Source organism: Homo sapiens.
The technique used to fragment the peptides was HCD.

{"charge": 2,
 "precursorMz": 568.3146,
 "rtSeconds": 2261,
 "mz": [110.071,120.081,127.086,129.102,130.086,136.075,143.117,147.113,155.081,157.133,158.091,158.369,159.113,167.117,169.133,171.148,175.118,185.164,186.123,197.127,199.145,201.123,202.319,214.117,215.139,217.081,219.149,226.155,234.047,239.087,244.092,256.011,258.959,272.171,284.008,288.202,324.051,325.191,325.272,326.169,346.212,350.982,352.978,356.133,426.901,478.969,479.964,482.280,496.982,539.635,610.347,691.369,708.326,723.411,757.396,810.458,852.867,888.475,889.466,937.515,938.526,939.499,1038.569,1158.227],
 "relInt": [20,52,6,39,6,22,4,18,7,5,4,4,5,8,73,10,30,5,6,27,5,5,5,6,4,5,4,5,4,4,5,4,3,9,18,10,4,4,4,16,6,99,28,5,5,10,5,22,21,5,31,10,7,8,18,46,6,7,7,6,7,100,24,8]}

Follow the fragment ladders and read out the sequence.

Precursor at m/z 568.3146 and 2+, hence neutral mass 1134.615 Da.

Stepping through the y ions from the C-terminus, beginning from water plus a proton (19.018):
y1 175.118: +156.100 = R
y2 288.202: +113.084 = L/I
y4 482.280: +194.078 = possibly G + H
y5 610.347: +128.067 = Q
y7 810.458: +200.111 = possibly L/I + S, or T + V
y8 939.499: +129.041 = E
y9 1038.569: +99.070 = V
From the last y ion to the whole peptide (MH+): 97.05 = P

b series, read from the N-terminus, starting from a proton (1.007):
b2 197.127: +196.120 = possibly P + V
b3 326.169: +129.042 = E

Sequence with mass gaps: PVE[200.111]Q[194.078]LR. L stands for leucine or isoleucine, which have the same mass.

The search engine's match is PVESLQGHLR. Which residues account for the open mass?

The gap of 200.111 is SL, calculated 200.116.
The gap of 194.078 is GH, calculated 194.080.
The whole peptide comes to 1134.615 Da, against 1134.615 measured.

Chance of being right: 0.99
Matched peaks: {"H immonium": 110.071, "y1-NH3": 158.091, "a2": 169.133, "y1": 175.118, "b2": 197.127, "int SL": 201.123, "int ES": 217.081, "y2": 288.202, "b3": 326.169, "y4": 482.280, "y5": 610.347, "y7": 810.458, "y8": 939.499, "y9": 1038.569}